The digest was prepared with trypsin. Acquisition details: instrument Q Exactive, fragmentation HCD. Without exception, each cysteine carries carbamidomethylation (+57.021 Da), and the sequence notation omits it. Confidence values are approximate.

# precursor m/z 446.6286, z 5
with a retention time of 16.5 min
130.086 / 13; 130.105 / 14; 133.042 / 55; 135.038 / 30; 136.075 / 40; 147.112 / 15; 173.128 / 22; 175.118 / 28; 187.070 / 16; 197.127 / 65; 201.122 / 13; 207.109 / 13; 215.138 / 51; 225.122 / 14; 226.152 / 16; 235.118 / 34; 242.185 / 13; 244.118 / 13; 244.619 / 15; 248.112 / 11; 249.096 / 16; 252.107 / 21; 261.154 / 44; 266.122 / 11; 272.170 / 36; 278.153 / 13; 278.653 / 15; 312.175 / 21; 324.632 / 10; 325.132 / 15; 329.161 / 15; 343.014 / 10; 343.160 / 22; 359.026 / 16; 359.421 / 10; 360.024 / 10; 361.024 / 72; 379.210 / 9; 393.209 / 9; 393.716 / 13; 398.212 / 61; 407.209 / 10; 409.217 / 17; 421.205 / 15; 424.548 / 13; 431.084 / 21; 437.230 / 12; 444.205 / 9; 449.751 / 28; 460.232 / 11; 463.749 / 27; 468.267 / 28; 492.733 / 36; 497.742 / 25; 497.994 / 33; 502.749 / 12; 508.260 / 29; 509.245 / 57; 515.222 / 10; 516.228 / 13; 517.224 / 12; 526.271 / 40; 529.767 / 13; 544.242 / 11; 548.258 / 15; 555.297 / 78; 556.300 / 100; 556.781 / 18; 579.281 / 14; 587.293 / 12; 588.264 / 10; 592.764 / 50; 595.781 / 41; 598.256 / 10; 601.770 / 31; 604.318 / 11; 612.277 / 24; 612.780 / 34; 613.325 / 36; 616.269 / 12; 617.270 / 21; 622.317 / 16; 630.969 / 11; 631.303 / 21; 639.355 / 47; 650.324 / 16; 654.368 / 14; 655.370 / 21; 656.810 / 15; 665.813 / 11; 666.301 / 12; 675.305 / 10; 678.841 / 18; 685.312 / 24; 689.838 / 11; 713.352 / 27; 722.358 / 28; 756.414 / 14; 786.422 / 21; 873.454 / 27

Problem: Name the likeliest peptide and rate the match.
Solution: IKPHQGQHIGEMSFLQHNK
Estimated confidence: firm

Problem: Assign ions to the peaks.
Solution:
m/z 130.086: y1-17
m/z 147.112: y1
m/z 242.185: b2
m/z 261.154: y2
m/z 379.210: QHI internal
m/z 393.716: y6^2+
m/z 398.212: y3
m/z 409.217: b11^3+
m/z 437.230: y7^2+
m/z 463.749: b8^2+
m/z 502.749: y8^2+
m/z 508.260: y4-18
m/z 509.245: y4-17
m/z 526.271: y4
m/z 548.258: PHQGQ internal
m/z 595.781: y10^2+
m/z 604.318: b11-18^2+
m/z 613.325: b11^2+
m/z 630.969: y16^3+
m/z 631.303: y16^3+ M+1
m/z 639.355: y5
m/z 678.841: b12^2+
m/z 685.312: PHQGQH internal
m/z 713.352: b13-18^2+
m/z 722.358: b13^2+
m/z 786.422: y6
m/z 873.454: y7

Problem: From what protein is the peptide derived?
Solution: Vascular endothelial growth factor A, long form (VEGFA, P15692), residues 289 to 307.

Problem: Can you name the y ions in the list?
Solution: y1, y2, y3, y4, y5, y6, y7, y8, y10 and y16.

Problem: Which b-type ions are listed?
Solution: b2, b8, b11, b12 and b13.